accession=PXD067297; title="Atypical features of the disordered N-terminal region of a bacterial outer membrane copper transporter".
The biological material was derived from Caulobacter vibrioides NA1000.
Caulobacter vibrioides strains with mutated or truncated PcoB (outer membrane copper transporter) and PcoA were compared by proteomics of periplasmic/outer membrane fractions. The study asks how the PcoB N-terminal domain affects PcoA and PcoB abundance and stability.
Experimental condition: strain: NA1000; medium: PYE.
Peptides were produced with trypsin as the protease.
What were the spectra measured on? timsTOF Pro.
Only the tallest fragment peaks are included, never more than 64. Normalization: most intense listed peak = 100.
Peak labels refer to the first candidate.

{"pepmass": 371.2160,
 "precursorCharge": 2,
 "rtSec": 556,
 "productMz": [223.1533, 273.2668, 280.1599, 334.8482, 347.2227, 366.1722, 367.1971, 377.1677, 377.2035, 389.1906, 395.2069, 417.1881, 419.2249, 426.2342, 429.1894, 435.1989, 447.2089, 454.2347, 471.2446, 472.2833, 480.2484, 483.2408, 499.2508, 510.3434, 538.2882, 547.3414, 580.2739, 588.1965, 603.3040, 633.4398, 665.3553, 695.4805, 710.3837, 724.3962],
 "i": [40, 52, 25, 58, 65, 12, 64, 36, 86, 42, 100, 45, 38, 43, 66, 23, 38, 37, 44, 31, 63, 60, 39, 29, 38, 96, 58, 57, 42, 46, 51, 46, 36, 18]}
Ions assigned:
b4+	395.21
y5+	547.34
y3+	347.22
Top hit: GHISSLK, probability 0.65
Precursor neutral mass: 740.417 Da